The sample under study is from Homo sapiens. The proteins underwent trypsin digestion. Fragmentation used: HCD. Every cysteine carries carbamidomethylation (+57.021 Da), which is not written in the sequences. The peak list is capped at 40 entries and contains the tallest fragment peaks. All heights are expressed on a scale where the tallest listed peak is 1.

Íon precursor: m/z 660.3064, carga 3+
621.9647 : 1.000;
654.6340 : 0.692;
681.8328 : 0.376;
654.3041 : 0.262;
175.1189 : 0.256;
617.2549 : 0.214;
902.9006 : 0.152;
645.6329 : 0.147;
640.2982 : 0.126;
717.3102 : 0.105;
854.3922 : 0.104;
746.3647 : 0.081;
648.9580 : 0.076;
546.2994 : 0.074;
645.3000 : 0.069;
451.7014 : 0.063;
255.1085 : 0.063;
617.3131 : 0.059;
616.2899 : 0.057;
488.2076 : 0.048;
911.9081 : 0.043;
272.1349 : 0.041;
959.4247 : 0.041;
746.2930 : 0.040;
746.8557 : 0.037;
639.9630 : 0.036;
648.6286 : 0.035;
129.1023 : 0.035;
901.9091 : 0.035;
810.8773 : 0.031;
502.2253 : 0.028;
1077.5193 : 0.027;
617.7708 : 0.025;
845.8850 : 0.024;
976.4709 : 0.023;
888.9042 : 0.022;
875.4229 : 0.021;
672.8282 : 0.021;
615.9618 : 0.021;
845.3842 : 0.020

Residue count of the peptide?
Number of residues: 16.

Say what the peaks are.
175.1189 y1 +R | 546.2994 y4 +KNE | 875.4229 y7 +EAE | 976.4709 y8 +T | 1077.5193 y9 +T | 617.3131 y10²⁺ +R | 681.8328 y11²⁺ +E | 810.8773 y13²⁺ +EE | 854.3922 y14²⁺ +S | 621.9647 y15³⁺ +R | 272.1349 b2 +DR | 488.2076 b4 +SE | 617.2549 b5 +E | 746.2930 b6 +E | 451.7014 b7²⁺ +R | 502.2253 b8²⁺ +T | 717.3102 b12²⁺ | 902.9006 b15²⁺ +KNE | 672.8282 y11-H2O²⁺ | 845.3842 y14-H2O²⁺ | 845.8850 y14-NH3²⁺ | 255.1085 b2-NH3 | 654.3041 precursor-H2O³⁺ | 654.6340 precursor-NH3³⁺

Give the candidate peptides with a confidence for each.
* DRSEEERTTEAEKNER (confidence 99%)